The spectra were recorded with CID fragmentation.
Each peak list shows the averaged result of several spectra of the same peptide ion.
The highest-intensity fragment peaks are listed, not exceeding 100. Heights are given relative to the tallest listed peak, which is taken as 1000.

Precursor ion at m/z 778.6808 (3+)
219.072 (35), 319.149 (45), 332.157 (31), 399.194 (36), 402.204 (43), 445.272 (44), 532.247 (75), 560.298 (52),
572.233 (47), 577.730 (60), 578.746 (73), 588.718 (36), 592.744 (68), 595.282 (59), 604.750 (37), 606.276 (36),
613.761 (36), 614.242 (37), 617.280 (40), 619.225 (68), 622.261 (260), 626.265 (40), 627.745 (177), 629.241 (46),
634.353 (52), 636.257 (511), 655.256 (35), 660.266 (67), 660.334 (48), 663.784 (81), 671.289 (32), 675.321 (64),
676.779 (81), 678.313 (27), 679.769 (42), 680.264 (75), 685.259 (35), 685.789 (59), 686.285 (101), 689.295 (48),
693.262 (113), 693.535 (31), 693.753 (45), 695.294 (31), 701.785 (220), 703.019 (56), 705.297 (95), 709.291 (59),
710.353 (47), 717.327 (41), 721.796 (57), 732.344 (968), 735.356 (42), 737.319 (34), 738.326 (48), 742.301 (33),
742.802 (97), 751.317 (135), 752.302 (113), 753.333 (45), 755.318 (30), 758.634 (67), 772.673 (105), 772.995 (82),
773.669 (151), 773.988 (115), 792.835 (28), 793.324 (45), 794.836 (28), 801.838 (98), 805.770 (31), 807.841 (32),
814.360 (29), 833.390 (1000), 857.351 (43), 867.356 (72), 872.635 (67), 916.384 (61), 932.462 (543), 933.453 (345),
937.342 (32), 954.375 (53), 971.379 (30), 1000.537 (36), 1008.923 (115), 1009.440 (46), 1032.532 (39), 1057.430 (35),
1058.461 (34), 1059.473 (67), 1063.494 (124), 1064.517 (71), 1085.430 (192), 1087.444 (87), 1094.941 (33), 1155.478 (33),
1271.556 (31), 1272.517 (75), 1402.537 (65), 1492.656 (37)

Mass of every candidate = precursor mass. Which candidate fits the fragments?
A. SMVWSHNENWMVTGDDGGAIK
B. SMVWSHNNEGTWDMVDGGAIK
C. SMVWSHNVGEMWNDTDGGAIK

A. b and y ions matched: 19 for A, 8 for B and 6 for C.

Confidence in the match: 99%
Peak annotations: 219.072 b2; 332.157 internal MVT; 445.272 y5; 532.247 y11^2+; 560.298 y6; 627.745 b10-NH3^2+; 636.257 b10^2+; 675.321 y7; 693.262 b11-NH3^2+; 693.753 b11-NH3^2+ isotope; 701.785 b11^2+; 732.344 y8; 738.326 y14-NH3^2+; 742.301 b12-H2O^2+; 742.802 b12-NH3^2+; 751.317 b12^2+; 772.673 parent-H2O^3+; 772.995 parent-NH3^3+; 792.835 b13-H2O^2+; 793.324 b13-NH3^2+; 794.836 y15-H2O^2+; 801.838 b13^2+; 833.390 y9; 932.462 y10; 933.453 y10 isotope; 954.375 b8-NH3; 971.379 b8; 1008.923 y18^2+; 1009.440 y18^2+ isotope; 1057.430 a9; 1058.461 y19^2+; 1063.494 y11; 1085.430 b9; 1402.537 b11; 1492.656 y14